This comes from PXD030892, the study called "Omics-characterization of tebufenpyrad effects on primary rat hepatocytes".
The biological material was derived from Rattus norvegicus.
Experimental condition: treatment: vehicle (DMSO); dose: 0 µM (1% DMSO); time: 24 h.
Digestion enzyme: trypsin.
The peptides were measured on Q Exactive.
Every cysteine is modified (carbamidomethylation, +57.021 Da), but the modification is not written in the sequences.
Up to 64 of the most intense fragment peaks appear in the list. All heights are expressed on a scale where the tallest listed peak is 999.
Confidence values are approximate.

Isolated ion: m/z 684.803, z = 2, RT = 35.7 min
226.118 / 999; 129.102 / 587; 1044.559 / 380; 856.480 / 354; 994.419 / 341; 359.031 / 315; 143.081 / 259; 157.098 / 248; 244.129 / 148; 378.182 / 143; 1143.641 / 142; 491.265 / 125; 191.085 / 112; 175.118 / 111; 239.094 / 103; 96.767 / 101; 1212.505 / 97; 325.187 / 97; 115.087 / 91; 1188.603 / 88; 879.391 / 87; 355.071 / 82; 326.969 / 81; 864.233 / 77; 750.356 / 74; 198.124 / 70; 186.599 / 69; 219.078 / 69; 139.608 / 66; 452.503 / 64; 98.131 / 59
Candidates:
  GVSMDECVLCAK: 99%
Modifications: only the fixed ones
Intensity explained: 54%
Protein: Formimidoyltransferase-cyclodeaminase (Ftcd, O88618)
Neutral mass: 1367.591 Da
Identified fragments: 226.118 b3-H2O | 129.102 a2 | 994.419 y8 | 157.098 b2 | 244.129 b3 | 378.182 y3 | 491.265 y4 | 191.085 SM-CO internal | 1212.505 y10 | 879.391 y7 | 750.356 y6 | 219.078 SM internal